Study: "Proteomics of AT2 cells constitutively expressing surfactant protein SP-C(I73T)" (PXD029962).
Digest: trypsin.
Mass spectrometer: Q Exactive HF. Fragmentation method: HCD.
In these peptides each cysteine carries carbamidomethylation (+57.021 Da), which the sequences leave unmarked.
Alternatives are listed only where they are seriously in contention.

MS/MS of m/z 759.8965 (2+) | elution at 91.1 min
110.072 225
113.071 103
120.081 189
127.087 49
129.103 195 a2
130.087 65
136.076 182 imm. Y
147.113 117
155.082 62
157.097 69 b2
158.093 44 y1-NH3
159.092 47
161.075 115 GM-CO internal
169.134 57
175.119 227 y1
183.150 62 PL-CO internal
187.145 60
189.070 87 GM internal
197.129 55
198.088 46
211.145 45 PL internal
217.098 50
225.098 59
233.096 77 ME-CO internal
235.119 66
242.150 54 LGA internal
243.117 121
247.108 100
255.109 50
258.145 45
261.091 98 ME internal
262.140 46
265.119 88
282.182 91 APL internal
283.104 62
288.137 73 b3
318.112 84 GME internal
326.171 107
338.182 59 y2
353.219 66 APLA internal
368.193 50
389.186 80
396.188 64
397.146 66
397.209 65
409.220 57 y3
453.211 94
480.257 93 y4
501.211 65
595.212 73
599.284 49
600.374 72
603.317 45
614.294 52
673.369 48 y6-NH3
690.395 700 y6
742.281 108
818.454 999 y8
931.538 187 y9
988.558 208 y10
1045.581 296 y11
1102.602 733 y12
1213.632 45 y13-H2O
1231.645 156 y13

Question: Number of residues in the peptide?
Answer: Residues: 16.

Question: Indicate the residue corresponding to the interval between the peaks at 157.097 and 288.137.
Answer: That is a gap of 131.040, so it matches methionine (M) (residue mass 131.040).

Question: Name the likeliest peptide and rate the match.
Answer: VGMEGGGLGAPLAAYR
Match probability: 99%

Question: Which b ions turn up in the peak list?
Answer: b2 and b3.